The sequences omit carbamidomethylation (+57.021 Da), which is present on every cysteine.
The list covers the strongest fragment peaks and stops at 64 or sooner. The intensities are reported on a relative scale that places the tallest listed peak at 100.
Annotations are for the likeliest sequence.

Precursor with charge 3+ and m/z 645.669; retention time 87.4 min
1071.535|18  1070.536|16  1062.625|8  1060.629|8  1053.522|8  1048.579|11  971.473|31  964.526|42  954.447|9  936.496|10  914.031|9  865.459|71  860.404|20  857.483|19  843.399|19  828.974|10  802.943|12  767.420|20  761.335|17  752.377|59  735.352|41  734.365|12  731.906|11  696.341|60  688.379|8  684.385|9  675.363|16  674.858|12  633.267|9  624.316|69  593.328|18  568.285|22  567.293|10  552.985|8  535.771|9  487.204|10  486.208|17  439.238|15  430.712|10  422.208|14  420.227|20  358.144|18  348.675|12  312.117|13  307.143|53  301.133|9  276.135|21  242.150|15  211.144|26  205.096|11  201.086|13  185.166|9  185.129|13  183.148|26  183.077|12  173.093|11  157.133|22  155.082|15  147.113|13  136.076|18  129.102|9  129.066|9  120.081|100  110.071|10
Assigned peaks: 120.081 immonium F; 865.459 y7; 624.316 y5; 696.341 b6; 752.377 y6; 307.143 y2; 964.526 y8; 735.352 y6-NH3; 971.473 b8; 211.144 b2; 183.148 a2; 568.285 b5; 276.135 internal QF; 420.227 y3; 843.399 b7; 1071.535 b9 isotope; 358.144 internal PME; 1070.536 b9; 242.150 internal IQ; 439.238 b4; 147.113 y1; 205.096 internal GF; 567.293 y4; 954.447 b8-NH3; 129.102 y1-H2O; 633.267 internal PMEQF
Sequence: PLPMEQFQVIQGFICK
Match confidence: 99%
Lower-ranked matches: none
PTMs: only the fixed ones
Share of listed intensity explained: 63%
Backbone bonds with an ion: 13 of 15
Protein: Paladin (Pald1, P70261)
Location: 352-367
Neutral mass: 1933.985 Da

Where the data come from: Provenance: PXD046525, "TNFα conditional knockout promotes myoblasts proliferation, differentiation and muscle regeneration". Sampled organism(s): Mus musculus. Recorded for this sample: material: primary myoblasts; genotype: floxed control (Tnf flox); time: 2 days differentiation; extract: cytoplasmic protein fraction. The protease used was trypsin. The spectra come from Orbitrap Exploris 480, and fragmentation was by HCD.